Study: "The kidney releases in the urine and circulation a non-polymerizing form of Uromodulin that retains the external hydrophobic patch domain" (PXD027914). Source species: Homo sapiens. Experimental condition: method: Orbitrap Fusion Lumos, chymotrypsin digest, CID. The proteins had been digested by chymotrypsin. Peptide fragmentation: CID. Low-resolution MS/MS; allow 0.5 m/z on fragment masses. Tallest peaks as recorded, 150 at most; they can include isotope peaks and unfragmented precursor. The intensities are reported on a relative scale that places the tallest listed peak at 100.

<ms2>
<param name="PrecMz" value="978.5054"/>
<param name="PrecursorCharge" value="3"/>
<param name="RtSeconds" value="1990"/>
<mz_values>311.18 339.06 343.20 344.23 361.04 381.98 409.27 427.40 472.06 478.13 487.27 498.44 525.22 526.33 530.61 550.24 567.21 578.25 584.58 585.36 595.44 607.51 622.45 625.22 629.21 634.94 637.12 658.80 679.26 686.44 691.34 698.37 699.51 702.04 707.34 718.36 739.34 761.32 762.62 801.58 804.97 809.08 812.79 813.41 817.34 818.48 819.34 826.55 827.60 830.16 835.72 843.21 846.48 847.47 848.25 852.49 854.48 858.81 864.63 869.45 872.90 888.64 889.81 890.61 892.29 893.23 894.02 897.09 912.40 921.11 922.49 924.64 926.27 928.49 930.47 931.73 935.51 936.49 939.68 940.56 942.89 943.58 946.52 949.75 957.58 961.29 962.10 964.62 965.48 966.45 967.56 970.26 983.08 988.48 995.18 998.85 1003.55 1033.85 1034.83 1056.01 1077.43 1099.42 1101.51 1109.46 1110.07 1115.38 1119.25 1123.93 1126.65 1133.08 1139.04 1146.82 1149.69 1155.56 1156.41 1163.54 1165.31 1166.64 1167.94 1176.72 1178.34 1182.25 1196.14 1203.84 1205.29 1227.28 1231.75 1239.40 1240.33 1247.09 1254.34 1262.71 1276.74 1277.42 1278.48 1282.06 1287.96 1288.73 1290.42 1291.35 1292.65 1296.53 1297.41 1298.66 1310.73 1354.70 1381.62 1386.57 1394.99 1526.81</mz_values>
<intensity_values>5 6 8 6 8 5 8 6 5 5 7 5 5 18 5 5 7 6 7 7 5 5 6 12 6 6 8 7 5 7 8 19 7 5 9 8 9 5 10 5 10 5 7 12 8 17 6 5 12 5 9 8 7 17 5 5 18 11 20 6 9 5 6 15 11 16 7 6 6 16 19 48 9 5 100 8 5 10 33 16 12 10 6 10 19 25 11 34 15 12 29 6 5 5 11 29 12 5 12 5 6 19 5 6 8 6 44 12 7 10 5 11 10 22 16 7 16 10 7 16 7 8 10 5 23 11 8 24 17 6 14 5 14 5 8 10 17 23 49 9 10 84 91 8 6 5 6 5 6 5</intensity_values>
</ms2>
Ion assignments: 343.20 is y3 +PVQ, 625.22 is y6 +PAN, 739.34 is y7 +N, 964.62 is y9 +PK, 1149.69 is y11 +GK, 804.97 is y15++, 949.75 is y17++ +EC[+57.0215], 1254.34 is y23++, 427.40 is b4, 526.33 is b5 +V, 698.37 is b7 +GD, 826.55 is b8 +K, 939.68 is b9 +L, 813.41 is b15++, 893.23 is b16++ +C[+57.0215], 1155.56 is b21++, 1203.84 is b22++ +P, 1239.40 is b23++ +A, 1296.53 is b24++ +N, 1292.65 is y12-NH3, 409.27 is b4-H2O, 922.49 is b9-NH3, 699.51 is b7 M+1, 940.56 is b9 M+1, 965.48 is y9 M+1
Proposed peptide: INKAVGDKLPEC[+57.0215]EAVC[+57.0215]GKPKNPANPVQ
ID confidence: confident, 99%
Mods: carbamidomethylation on C12 and carbamidomethylation on C16; Formula: C125H209N37O40S2; Calculated monoisotopic mass: 2932.4899 Da; Precursor mass error: +1.5 ppm; Bonds covered: 15 of 26; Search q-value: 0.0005; Specificity: one end was not made by the enzyme